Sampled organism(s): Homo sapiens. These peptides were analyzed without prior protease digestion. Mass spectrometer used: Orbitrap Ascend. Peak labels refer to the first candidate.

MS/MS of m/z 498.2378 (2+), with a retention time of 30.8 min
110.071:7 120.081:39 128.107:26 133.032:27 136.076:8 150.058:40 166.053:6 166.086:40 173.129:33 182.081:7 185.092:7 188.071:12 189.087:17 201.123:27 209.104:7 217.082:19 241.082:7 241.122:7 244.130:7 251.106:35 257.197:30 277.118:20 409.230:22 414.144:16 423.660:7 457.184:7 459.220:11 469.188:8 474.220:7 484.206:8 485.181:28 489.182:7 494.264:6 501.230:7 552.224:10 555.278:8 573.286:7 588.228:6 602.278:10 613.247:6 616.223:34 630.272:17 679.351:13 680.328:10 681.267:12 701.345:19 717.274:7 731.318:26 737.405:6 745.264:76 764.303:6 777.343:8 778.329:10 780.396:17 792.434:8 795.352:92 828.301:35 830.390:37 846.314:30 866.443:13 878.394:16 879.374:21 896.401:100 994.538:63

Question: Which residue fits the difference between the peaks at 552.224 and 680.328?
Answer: Subtraction gives 128.104, which matches the residue mass of lysine (K) (128.095).

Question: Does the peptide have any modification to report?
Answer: None.

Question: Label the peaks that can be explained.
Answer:
y(1): 166.09
y(4): 552.22
y(5): 680.33
y(6): 795.35
y(7): 896.40
b(2): 201.12
b(5): 573.29
b(6): 701.35
b(7): 830.39
y(2)-18: 277.12
y(6)-18: 777.34
y(6)-17: 778.33
y(7)-18: 878.39
y(7)-17: 879.37
b(5)-18: 555.28
a(2): 173.13
int. TDKE: 474.22
int. DKEQ: 501.23
imm. F: 120.08

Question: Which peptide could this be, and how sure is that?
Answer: VTDKEQEF [firm, 99%]
Probably mixed in: M(+15.99)EHAMETM (2+), giving y(1) 150.06, y(2) 251.11, b(3) 414.14, b(4) 485.18, b(5) 616.22, b(6) 745.26, b(7) 846.31